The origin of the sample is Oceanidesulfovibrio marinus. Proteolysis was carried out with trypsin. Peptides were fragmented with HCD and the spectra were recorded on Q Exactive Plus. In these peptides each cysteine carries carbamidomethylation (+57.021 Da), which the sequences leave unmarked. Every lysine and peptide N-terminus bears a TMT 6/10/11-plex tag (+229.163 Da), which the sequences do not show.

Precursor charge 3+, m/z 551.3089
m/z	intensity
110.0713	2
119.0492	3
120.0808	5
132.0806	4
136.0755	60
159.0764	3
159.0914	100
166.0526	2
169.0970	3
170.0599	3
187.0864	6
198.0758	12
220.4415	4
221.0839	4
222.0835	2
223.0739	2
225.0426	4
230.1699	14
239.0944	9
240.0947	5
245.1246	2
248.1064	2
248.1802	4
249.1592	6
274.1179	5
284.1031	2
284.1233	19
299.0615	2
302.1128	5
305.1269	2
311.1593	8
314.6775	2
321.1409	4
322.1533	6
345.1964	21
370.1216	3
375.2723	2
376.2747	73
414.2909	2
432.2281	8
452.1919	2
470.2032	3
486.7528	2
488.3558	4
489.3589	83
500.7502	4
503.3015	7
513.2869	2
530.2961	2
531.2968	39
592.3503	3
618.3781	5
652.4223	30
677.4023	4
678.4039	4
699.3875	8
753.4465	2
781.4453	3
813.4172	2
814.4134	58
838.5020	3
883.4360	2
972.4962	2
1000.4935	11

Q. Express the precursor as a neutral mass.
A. Taking the proton mass 1.00728 off the m/z and then multiplying by 3 gives 1650.905 Da.

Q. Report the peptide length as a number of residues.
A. 10 residues long.

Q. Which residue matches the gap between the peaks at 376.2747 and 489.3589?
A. The interval measures 113.0842 and matches leucine or isoleucine (L/I), residue mass 113.0841.

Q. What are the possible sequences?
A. N[+0.9840]SVPADWYLK
How sure: 99%
Runners-up: none in contention

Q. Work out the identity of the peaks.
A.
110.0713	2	?
119.0492	3	?
120.0808	5	?
132.0806	4	?
136.0755	60	immonium Y
159.0764	3	?
159.0914	100	immonium W
166.0526	2	?
169.0970	3	int(PA)
170.0599	3	?
187.0864	6	?
198.0758	12	?
220.4415	4	?
221.0839	4	?
222.0835	2	?
223.0739	2	?
225.0426	4	?
230.1699	14	tag ion
239.0944	9	?
240.0947	5	?
245.1246	2	?
248.1064	2	?
248.1802	4	?
249.1592	6	?
274.1179	5	int(DW-CO)
284.1031	2	?
284.1233	19	int(PAD)
299.0615	2	?
302.1128	5	int(DW)
305.1269	2	?
311.1593	8	?
314.6775	2	?
321.1409	4	?
322.1533	6	?
345.1964	21	b1
370.1216	3	?
375.2723	2	?
376.2747	73	y1
414.2909	2	?
432.2281	8	b2
452.1919	2	?
470.2032	3	int(PADW)
486.7528	2	?
488.3558	4	?
489.3589	83	y2
500.7502	4	?
503.3015	7	a3
513.2869	2	b3-H2O
530.2961	2	?
531.2968	39	b3
592.3503	3	?
618.3781	5	?
652.4223	30	y3
677.4023	4	?
678.4039	4	?
699.3875	8	b5
753.4465	2	?
781.4453	3	?
813.4172	2	?
814.4134	58	b6
838.5020	3	y4
883.4360	2	?
972.4962	2	a7
1000.4935	11	b7

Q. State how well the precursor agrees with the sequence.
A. The computed m/z is 551.3080; the error is therefore +1.6 ppm.

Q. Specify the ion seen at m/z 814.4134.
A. At m/z 814.4134: b6, corresponding to the first 6 residues (NSVPAD), charge 1+.

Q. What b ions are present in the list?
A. b1, b2, b3, b5, b6 and b7.